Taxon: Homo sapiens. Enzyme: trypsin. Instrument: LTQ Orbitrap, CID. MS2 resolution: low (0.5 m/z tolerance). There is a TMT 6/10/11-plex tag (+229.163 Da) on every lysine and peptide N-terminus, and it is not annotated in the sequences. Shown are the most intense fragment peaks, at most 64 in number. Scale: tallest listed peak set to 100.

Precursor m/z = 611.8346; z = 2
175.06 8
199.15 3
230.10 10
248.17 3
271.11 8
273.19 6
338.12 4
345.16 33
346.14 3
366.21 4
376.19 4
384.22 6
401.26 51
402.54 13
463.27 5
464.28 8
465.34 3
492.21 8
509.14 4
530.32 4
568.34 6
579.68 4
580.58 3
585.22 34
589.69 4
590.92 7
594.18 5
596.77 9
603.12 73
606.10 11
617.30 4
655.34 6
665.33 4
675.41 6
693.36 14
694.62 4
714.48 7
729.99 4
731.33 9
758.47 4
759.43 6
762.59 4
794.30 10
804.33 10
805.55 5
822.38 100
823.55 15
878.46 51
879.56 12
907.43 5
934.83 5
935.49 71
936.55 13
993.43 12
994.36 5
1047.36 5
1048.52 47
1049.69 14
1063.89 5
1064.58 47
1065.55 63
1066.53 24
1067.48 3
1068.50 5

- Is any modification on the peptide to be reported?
  Modifications to report: none.

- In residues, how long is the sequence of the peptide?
  Its length is 8 residues.

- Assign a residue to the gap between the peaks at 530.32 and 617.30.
  That is a gap of 86.98, so it matches serine (S) (residue mass 87.03).

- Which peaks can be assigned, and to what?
  175.06 = y(1), 271.11 = y(2)-NH3, 345.16 = b(1), 366.21 = y(6)++, 384.22 = y(3)-NH3, 401.26 = y(3), 464.28 = a(2), 492.21 = b(2), 530.32 = y(4), 603.12 = precursor-H2O++, 606.10 = b(3), 617.30 = y(5), 665.33 = a(4), 675.41 = b(4)-H2O, 693.36 = b(4), 731.33 = y(6), 804.33 = b(5)-H2O, 822.38 = b(5), 823.55 = b(5) isotope, 878.46 = y(7), 879.56 = y(7) isotope, 907.43 = a(6), 935.49 = b(6), 936.55 = b(6) isotope, 1048.52 = b(7), 1049.69 = b(7) isotope

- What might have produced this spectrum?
  1) DFNSELLR [0.99]

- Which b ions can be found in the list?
  b1, b2, b3, b4, b5, b6 and b7.

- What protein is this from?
  Mediator of RNA polymerase II transcription subunit 17 (MED17, Q9NVC6), residues 182 to 189.